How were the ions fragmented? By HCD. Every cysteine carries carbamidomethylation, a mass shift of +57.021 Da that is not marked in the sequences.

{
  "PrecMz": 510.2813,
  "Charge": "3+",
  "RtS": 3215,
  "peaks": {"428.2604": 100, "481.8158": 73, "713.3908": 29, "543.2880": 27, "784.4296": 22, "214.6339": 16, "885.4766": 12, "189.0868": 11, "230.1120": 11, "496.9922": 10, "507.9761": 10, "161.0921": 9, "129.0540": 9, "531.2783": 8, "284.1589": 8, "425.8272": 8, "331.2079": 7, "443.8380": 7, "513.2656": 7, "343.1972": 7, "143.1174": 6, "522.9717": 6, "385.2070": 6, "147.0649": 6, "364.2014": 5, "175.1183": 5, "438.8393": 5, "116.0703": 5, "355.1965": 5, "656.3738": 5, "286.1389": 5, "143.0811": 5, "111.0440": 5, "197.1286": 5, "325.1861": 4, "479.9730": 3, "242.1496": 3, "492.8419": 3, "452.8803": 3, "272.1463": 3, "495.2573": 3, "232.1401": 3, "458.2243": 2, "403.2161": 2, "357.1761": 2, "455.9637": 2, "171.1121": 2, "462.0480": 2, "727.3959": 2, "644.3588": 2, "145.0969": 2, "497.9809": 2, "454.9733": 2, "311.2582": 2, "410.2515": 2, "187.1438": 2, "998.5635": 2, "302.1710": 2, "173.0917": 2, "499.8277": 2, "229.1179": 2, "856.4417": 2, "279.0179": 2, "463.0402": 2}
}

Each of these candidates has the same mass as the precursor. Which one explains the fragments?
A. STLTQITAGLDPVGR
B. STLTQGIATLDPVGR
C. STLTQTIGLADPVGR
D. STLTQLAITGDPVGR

The answer is A, STLTQITAGLDPVGR. The b and y ion matches total 17 for A, 13 for B, 15 for C and 14 for D.

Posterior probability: 99%
What each peak is: 143.1174 internal GL-CO, 145.0969 internal TA-CO, 161.0921 a2, 171.1121 internal GL, 173.0917 internal TA, 175.1183 y1, 189.0868 b2, 197.1286 internal PV, 214.6339 y4^2, 229.1179 internal LD, 230.1120 internal TQ, 232.1401 y2, 242.1496 internal QI, 272.1463 y5^2, 284.1589 b3-H2O, 286.1389 internal GLD, 302.1710 b3, 325.1861 internal LTQ-H2O, 331.2079 y3, 343.1972 internal LTQ, 357.1761 internal AGLD, 385.2070 b4-H2O, 403.2161 b4, 410.2515 y4-H2O, 428.2604 y4, 513.2656 b5-H2O, 531.2783 b5, 543.2880 y5, 644.3588 b6, 656.3738 y6, 713.3908 y7, 727.3959 b7-H2O, 784.4296 y8, 856.4417 b9-NH3, 885.4766 y9, 998.5635 y10